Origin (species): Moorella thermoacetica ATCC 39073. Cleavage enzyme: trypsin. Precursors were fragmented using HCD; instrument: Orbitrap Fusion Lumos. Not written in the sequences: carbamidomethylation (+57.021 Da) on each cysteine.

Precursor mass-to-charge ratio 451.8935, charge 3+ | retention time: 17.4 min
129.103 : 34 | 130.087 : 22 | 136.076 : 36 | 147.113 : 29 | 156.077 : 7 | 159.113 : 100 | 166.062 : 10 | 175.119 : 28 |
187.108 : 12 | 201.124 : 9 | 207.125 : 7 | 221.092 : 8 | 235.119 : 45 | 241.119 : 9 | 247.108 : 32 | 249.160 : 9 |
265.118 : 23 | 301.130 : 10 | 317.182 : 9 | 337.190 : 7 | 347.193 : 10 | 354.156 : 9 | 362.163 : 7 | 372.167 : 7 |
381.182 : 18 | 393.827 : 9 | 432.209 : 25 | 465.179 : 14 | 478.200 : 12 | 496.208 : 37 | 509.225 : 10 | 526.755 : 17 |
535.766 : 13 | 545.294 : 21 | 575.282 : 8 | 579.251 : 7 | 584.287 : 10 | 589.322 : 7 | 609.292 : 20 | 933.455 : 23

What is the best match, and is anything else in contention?
SVPHTQDLEAEK
Estimated confidence: firm
Not ruled out: none found

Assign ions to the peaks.
y1-H2O at 129.10 | y1-NH3 at 130.09 | y1 at 147.11 | a2 at 159.11 | b2 at 187.11 | y3 at 347.19 | y9-H2O++ at 526.76 | y9++ at 535.77 | y10-H2O++ at 575.28 | internal PHTQD at 579.25 | y10++ at 584.29 | y5 at 589.32 | y8 at 933.46

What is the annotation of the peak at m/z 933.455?
The peak at m/z 933.455 is assigned to y8, which represents the last 8 residues (TQDLEAEK), charge 1+.